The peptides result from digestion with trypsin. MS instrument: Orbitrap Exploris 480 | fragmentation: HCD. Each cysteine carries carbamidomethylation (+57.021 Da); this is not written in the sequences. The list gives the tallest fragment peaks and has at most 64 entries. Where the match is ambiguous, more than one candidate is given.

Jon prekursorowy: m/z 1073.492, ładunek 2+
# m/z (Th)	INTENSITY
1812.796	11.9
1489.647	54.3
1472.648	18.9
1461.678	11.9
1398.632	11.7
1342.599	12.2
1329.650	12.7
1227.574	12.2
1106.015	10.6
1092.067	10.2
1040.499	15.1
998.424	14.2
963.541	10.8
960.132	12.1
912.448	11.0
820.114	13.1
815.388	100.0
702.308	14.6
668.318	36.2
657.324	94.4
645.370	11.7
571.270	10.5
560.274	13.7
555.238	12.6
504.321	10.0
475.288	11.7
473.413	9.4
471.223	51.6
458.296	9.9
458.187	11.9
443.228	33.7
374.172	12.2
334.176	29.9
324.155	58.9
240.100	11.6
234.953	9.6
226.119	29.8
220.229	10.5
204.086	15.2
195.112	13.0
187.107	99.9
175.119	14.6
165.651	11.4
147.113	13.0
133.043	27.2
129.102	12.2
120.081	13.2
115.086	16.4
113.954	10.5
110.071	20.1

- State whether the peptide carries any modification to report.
  No modifications to list.

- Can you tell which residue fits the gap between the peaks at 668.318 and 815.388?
  gap=147.070; residue=phenylalanine (F); residue mass=147.068

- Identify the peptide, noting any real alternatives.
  {"ISGCHLFPQSTTCPPEFPA": "99%"}

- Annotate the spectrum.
    110.071 immonium H
  120.081 immonium F
  133.043 immonium C(cam)
  187.107 y2
  195.112 int. PP
  226.119 int. PQ
  324.155 int. PPE
  334.176 y3
  374.172 int. PEF
  471.223 int. PPEF
  555.238 b5
  560.274 y5
  657.324 y6
  668.318 b6
  815.388 b7
  912.448 b8
  1040.499 b9
  1329.650 b12
  1472.648 b13-NH3
  1489.647 b13
  1812.796 b16

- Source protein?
  (rape) hypothetical protein (BnaA02g13300D, A0A078FI89, Brassica napus), residues 53 to 71.

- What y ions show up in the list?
  y2, y3, y5 and y6.

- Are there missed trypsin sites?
  There are none.

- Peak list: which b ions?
  b5, b6, b7, b8, b9, b12, b13 and b16.